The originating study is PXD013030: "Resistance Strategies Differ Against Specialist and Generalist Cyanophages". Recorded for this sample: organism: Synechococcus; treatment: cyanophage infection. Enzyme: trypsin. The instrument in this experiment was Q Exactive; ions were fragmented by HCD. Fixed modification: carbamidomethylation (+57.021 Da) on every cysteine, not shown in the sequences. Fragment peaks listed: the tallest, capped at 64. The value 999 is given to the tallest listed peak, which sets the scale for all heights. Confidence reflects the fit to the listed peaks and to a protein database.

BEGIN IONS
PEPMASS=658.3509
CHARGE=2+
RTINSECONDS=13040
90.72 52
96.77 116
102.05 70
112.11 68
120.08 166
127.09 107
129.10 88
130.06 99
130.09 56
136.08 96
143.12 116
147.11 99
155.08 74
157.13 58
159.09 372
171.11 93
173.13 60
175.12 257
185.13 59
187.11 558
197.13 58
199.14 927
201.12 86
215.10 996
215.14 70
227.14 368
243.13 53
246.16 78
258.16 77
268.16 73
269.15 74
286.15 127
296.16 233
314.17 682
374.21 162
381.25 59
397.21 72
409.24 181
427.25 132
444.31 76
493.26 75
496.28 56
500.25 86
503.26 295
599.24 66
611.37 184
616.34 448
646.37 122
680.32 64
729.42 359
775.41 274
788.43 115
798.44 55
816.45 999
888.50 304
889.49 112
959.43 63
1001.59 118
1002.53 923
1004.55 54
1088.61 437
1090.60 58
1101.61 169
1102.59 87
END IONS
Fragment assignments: {"y1 +R": 175.12, "y2 +A": 246.16, "y3 +Q": 374.21, "y4 +E": 503.26, "y5 +L": 616.34, "y6 +L": 729.42, "y7 +S": 816.45, "y8 +W": 1002.53, "y9 +V": 1101.61, "b2 +DV": 215.10, "b3 +V": 314.17, "b4 +W": 500.25, "y7-H2O": 798.44, "y8-NH3²⁺": 493.26, "b3-H2O": 296.16, "a2": 187.11, "internal SL-CO": 173.13, "internal VV": 199.14, "internal SL": 201.12, "internal LE-CO": 215.14, "internal LE": 243.13, "internal VW-CO": 258.16, "internal VW": 286.15, "imm(E)": 102.05, "imm(W)": 159.09}
Match: DVVWSLLEQAR [99%]
PTMs: none
Calculated mass: 1314.6932 Da
Precursor error: -4.5 ppm
Share of listed intensity explained: 64%
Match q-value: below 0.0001
Measured neutral mass: 1314.687 Da